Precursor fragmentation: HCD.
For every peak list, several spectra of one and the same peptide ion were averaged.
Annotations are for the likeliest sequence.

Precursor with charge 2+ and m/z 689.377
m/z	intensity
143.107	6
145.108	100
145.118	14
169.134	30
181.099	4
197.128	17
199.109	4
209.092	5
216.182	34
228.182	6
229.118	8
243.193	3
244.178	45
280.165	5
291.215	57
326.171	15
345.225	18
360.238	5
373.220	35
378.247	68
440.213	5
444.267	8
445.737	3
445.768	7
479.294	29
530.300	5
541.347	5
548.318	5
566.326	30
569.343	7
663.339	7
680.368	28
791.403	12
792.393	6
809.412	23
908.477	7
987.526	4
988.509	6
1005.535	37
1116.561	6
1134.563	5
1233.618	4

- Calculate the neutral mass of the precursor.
  1376.739 Da, from (m/z − 1.00728) × 2.

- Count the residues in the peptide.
  10 residues.

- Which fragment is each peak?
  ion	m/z
cleaved tag	145.11
internal-PV-28	169.13
internal-PV	197.13
a1	216.18
internal-VE	229.12
b1	244.18
y1	291.22
internal-EPV	326.17
a2	345.23
y2-18	360.24
b2	373.22
y2	378.25
internal-PVEN	440.21
y7-18(2+)	445.74
y3	479.29
a4	541.35
y4-18	548.32
y4	566.33
b4	569.34
y5-17	663.34
y5	680.37
y6-18	791.40
y6-18+i	792.39
y6	809.41
y7	908.48
y8-18	987.53
y8-17	988.51
y8	1005.54
y9-18	1116.56

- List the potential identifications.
  (itraq4)-VEPVENSTSK(itraq4) (prob. 99%)

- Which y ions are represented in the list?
  y1, y2, y3, y4, y5, y6, y7 and y8.

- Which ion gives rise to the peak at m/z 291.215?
  That's y1 at m/z 291.215, in other words the last residue (K), charge 1+.